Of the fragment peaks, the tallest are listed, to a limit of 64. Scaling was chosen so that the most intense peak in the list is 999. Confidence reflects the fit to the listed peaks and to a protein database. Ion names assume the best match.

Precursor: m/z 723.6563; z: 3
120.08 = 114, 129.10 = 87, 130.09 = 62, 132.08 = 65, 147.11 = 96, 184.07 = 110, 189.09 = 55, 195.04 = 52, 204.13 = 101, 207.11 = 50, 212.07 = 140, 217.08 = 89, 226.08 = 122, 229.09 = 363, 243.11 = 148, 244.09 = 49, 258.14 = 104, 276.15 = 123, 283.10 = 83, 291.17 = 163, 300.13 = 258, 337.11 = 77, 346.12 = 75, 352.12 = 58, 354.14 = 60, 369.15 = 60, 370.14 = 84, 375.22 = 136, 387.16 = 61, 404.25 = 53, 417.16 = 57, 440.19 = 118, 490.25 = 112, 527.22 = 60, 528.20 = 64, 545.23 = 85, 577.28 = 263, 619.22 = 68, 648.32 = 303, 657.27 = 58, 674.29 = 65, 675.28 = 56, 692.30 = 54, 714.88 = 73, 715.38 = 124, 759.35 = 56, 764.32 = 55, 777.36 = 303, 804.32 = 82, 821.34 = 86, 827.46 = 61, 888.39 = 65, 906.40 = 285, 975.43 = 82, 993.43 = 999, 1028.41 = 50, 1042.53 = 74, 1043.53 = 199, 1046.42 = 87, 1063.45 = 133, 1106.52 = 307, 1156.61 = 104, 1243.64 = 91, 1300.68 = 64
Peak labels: 147.11 -> y1, 276.15 -> y2, 375.22 -> y3, 490.25 -> y4, 577.28 -> y5, 648.32 -> y6, 777.36 -> y7, 906.40 -> y8, 993.43 -> y9, 1106.52 -> y10, 229.09 -> b2, 300.13 -> b3, 387.16 -> b4, 545.23 -> b6, 692.30 -> b7, 821.34 -> b8, 1063.45 -> b10, 129.10 -> y1-H2O, 130.09 -> y1-NH3, 258.14 -> y2-H2O, 759.35 -> y7-H2O, 888.39 -> y8-H2O, 975.43 -> y9-H2O, 212.07 -> b2-NH3, 283.10 -> b3-NH3, 369.15 -> b4-H2O, 370.14 -> b4-NH3, 440.19 -> b5-H2O, 527.22 -> b6-H2O, 528.20 -> b6-NH3, 674.29 -> b7-H2O, 1046.42 -> b10-NH3, 189.09 -> internal SE-CO, 217.08 -> internal SE, 226.08 -> internal EN-H2O, 243.11 -> internal NQ, 244.09 -> internal EN, 346.12 -> internal SEE, 417.16 -> internal SEEA, 120.08 -> imm(F)
Putative IDs: {"NNASASFENQLSEEASDVEK": "99%"}
PTMs: none; Chemical formula: C88H137N25O39; Precursor error: -1.6 ppm; Share of listed intensity explained: 75%; Specificity: one end was not made by the enzyme

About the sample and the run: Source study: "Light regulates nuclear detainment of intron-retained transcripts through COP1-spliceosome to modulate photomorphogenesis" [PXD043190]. The biological material was derived from Arabidopsis thaliana. Sample details: genotype: DCS2 overexpression (YFP tag); treatment: immunoprecipitation bait DCS2 (YFP tag). For digestion, trypsin was used. Instrument = Orbitrap Fusion; fragmentation = HCD.